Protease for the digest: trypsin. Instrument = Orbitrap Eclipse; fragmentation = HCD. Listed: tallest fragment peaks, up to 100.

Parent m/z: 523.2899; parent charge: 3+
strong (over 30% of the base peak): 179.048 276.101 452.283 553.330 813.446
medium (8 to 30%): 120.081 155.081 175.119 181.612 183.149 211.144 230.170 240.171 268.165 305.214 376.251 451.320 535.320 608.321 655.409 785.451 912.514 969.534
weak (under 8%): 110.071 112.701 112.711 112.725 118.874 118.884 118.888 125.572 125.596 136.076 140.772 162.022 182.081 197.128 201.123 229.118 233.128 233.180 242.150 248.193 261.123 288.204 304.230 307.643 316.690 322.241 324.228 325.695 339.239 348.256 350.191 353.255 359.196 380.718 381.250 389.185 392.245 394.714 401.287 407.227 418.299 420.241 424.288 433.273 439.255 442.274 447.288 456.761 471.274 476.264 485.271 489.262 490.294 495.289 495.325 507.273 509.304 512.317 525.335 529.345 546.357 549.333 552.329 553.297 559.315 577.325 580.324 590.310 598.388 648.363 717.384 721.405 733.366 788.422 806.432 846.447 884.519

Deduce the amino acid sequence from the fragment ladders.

The precursor at m/z 523.2899, charge 3+, has a neutral mass of 1566.848 Da.

y ions: C-terminus first, starting mass water plus a proton (19.018):
y1 179.048: +160.030 = C(+57.02)
y2 276.101: +97.053 = P
y3 389.185: +113.084 = L/I
The last y ion falls 1178.67 short of MH+, which corresponds to an unresolved gap

b series, read from the N-terminus, beginning at a proton (1.007):
b1 452.283: +451.276 = F with the terminal +304.21
b2 553.330: +101.047 = T
b4 813.446: +260.116 = a gap (could be L/I + M(+15.99), or P + Y, in either order)
b5 912.514: +99.068 = V
b6 969.534: +57.020 = G

The complement of y 389.185 lies 210.14 from b 969.534: a gap (could be L/I + P, in either order)

What the steps support is [TMTpro]-FT<gap 260.116>VG<gap 210.14>LPC[Carbamidomethyl]; they leave the rest open. Any L could be I.

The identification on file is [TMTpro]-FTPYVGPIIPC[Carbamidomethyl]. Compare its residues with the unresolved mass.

260.116: PY, 260.116 by calculation
210.14: PI, 210.137 by calculation
Whole peptide: calculated 1566.844 Da, measured 1566.848.

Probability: 99%
Fragment annotation:
276.101,y2
553.330,b2
179.048,y1
813.446,b4
452.283,b1
183.149,internal-PI-CO
969.534,b6
535.320,b2-H2O
155.081,internal-GP
785.451,a4
305.214,cleaved tag
268.165,internal-GPI
912.514,b5
120.081,immonium F
211.144,internal-PI
424.288,a1
233.128,internal-PY-CO
884.519,a5
261.123,internal-PY
525.335,a2
136.076,immonium Y
389.185,y3
381.250,internal-GPII
324.228,internal-PII